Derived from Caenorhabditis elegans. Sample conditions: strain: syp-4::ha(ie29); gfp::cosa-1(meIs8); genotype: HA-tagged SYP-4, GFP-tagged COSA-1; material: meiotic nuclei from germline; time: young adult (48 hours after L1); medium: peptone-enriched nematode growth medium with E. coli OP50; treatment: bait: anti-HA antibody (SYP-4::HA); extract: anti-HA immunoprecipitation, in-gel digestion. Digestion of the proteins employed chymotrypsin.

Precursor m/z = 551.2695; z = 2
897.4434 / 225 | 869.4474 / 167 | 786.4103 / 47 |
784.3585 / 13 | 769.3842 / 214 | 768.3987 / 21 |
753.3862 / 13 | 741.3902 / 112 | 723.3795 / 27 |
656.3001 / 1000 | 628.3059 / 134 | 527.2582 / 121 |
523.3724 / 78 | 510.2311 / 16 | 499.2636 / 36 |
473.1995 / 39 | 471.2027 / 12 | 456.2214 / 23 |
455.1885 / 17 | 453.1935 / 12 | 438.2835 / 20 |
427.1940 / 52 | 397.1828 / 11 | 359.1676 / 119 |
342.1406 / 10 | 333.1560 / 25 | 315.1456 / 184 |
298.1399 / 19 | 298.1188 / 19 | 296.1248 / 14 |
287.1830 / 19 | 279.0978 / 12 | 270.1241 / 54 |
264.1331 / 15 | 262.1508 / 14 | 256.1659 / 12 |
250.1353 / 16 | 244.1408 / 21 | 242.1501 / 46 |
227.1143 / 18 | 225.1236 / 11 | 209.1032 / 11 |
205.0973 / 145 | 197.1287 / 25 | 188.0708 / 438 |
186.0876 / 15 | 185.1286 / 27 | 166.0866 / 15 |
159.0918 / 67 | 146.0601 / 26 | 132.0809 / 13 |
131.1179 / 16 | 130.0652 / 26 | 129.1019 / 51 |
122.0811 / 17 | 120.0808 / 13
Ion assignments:
mz,ion
205.0973,y1
333.1560,y2
244.1408,b2
359.1676,b3
456.2214,b4
527.2582,b5
264.1331,b5(2+)
656.3001,b6
769.3842,b7
897.4434,b8
315.1456,y2-H2O
628.3059,y5-H2O
227.1143,b2-NH3
342.1406,b3-NH3
510.2311,b5-NH3
499.2636,a5
741.3902,a7
869.4474,a8
242.1501,internal IQ
298.1399,internal PAE
159.0918,Imm-W
Sequences that fit:
1. SRDPAEIQW [99%]
Calculated monoisotopic mass: 1100.5251 Da
Cleavages seen: 7 of 8
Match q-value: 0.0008